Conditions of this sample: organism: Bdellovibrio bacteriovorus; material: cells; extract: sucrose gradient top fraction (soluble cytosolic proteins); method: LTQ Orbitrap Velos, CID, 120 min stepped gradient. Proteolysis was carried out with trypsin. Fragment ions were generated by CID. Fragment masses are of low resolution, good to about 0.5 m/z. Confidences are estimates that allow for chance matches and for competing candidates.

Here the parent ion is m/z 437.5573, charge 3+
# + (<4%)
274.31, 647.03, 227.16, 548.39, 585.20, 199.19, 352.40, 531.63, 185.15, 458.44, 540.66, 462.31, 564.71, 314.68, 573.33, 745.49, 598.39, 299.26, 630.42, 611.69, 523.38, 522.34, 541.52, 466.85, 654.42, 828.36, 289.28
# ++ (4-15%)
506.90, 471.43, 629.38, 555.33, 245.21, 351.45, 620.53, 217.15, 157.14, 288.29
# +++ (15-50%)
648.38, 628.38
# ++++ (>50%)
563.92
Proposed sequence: ALNALAM[+15.9949]YHYK
Assignment confidence: secure
Other possibilities: none found
Share of listed intensity explained: 54%
Bond coverage: 6 of 10
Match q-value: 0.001
Observed mass: 1309.650 Da
Annotated peaks:
- y6, 828.36
- y7^2, 471.43
- y8^2, 506.90
- y9^2, 563.92
- y10^2, 620.53
- b2, 185.15
- b7^2, 351.45
- a2, 157.14